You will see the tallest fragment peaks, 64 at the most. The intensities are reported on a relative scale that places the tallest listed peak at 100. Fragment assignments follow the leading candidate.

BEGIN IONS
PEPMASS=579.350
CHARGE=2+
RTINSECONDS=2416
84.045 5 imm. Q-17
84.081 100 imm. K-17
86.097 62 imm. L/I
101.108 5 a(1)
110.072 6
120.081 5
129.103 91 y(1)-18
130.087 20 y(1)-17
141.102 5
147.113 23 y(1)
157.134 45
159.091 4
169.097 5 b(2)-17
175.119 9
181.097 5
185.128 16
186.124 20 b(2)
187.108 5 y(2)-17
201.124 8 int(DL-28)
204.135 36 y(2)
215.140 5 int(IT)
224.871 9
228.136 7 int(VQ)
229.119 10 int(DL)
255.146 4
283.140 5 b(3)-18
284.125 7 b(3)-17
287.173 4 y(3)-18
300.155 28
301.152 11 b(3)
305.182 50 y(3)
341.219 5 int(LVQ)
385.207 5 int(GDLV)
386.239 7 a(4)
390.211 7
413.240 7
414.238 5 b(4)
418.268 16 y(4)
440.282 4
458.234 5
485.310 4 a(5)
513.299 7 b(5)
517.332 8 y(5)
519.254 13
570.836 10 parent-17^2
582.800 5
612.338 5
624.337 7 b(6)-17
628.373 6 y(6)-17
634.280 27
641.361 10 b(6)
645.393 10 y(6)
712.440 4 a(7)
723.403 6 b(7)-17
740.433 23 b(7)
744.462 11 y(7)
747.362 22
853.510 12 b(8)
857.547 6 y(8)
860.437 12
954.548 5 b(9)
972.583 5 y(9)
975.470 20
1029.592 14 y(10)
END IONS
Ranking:
* KGDLVQVITGK 99%
Intensity explained: 72% | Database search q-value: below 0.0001 | From protein: Large ribosomal subunit protein uL24 (rplX, A0ABY6IDG6) | Location: 5-15
Probably mixed in: AIDLIDEAGSR [z=2] - y(1) 175.119, b(2) 185.128, b(3) 300.155, y(4) 390.211, b(4) 413.240, y(5) 519.254, y(6) 634.280, y(7) 747.362, y(9) 975.470

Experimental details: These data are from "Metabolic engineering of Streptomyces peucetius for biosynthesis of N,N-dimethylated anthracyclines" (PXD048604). Sampled organism(s): Streptomyces peucetius subsp. caesius. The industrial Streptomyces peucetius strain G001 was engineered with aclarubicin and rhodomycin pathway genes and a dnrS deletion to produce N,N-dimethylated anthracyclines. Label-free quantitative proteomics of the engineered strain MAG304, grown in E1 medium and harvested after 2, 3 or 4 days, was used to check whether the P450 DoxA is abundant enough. Proteins were cut into peptides with trypsin. Spectra were acquired by HCD fragmentation; the instrument was Q Exactive HF.